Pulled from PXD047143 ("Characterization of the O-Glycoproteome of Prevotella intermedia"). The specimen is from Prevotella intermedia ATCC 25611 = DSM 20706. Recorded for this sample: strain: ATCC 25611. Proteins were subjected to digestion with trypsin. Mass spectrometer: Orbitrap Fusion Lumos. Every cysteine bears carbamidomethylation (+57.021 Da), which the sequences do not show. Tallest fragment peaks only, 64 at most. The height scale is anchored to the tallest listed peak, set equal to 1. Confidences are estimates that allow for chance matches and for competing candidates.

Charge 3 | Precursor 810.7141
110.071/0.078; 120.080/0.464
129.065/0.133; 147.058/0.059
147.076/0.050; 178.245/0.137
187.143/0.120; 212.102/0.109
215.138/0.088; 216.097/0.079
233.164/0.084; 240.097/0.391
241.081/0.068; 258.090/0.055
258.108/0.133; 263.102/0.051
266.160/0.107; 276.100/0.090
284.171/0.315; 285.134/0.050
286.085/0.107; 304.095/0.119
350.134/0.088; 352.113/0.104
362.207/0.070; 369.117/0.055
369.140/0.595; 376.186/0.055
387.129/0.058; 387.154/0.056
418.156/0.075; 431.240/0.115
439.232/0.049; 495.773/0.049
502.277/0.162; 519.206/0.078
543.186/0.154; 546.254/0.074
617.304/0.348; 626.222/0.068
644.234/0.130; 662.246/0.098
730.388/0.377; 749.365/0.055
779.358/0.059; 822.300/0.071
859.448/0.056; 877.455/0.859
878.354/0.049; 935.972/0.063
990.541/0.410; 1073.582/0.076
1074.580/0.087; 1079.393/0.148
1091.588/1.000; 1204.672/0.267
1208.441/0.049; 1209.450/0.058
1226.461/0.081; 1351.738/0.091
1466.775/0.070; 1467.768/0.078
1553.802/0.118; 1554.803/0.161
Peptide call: no confident match
Precursor neutral mass: 2429.120 Da